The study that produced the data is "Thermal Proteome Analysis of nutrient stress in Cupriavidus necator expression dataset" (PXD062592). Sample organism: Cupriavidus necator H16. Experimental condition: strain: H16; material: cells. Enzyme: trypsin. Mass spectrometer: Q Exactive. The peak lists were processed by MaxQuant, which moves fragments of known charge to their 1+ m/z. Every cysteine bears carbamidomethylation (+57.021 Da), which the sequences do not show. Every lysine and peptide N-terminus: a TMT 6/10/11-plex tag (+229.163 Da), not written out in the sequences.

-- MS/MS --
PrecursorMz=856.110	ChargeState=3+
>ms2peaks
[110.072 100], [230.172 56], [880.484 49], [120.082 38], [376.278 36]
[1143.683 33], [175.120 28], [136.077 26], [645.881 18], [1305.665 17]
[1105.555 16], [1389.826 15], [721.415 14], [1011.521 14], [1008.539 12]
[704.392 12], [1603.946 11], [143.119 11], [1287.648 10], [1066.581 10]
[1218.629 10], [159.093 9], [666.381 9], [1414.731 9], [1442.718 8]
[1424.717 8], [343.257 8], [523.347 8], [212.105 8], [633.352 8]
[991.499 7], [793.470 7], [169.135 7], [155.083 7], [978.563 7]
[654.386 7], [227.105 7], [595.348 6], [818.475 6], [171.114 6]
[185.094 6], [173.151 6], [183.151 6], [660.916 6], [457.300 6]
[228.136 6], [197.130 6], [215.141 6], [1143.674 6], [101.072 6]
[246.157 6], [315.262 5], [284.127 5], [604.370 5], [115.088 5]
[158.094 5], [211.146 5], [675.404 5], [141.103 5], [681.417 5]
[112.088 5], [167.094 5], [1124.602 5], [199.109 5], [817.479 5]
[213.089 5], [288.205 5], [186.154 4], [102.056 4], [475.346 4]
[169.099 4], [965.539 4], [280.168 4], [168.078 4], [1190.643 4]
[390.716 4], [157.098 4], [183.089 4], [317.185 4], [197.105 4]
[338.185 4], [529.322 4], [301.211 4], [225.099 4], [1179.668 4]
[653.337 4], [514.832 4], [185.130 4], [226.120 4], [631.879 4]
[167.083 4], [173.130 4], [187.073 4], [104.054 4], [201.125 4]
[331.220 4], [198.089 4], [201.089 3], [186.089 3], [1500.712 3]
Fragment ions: 376.278 (y(1)), 523.347 (y(2)), 654.386 (y(3)), 880.484 (y(5)), 1011.521 (y(6)), 1124.602 (y(7)), 343.257 (b(1)), 457.300 (b(2)), 604.370 (b(3)), 675.404 (b(4)), 991.499 (b(8)), 1105.555 (b(10)), 1218.629 (b(11)), 1305.665 (b(12)), 1442.718 (b(13)), 1287.648 (b(12)-H2O), 1424.717 (b(13)-H2O), 315.262 (a(1)), 1190.643 (a(11)), 1414.731 (a(13)), 228.136 (int GGI), 338.185 (int ISH), 102.056 (immonium E), 104.054 (immonium M), 110.072 (immonium H), 120.082 (immonium F), 230.172 (intact tag)
Assignment: LNFASGGN[+0.9840]GGISHLMPEMFK
Probability correct: 95%
PTMs: deamidation on N8; Theoretical neutral mass: 2565.3125 Da; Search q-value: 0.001; From protein: Probable extra-cytoplasmic solute receptor (H16_B0766, Q0K361); Protein positions: 165-184; Organism: Cupriavidus necator